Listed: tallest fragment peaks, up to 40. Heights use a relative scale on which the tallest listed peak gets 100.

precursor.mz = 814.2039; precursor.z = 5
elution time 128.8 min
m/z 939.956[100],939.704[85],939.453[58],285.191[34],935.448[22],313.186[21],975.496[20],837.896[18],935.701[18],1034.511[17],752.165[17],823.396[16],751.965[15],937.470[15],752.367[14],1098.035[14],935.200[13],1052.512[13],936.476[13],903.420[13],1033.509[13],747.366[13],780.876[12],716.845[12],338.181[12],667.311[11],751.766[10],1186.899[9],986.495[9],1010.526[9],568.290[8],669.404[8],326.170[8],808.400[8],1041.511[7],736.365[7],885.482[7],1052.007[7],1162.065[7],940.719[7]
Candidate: AAAVPVEFQEHHLSEVQNMASEEKLEQVLSSMKENK (60%)
Peaks accounted for: a4 at 285.19 | b4 at 313.19 | y6 at 736.37 | y7 at 823.40 | y8 at 936.48 | y17^2 at 975.50 | y19^2 at 1098.04 | y20^2 at 1162.07 | y30^3 at 1186.90
Likely co-fragmented peptide: ISHMVIEEVNFMQNHLEIEK, 3+, precursor 814.08. Ions: b3 at 338.18 | b5 at 568.29 | b8 at 939.45 | y8 at 1010.53

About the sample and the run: The study's record names Homo sapiens and Mus musculus. Enzyme: trypsin. Instrument: Q Exactive.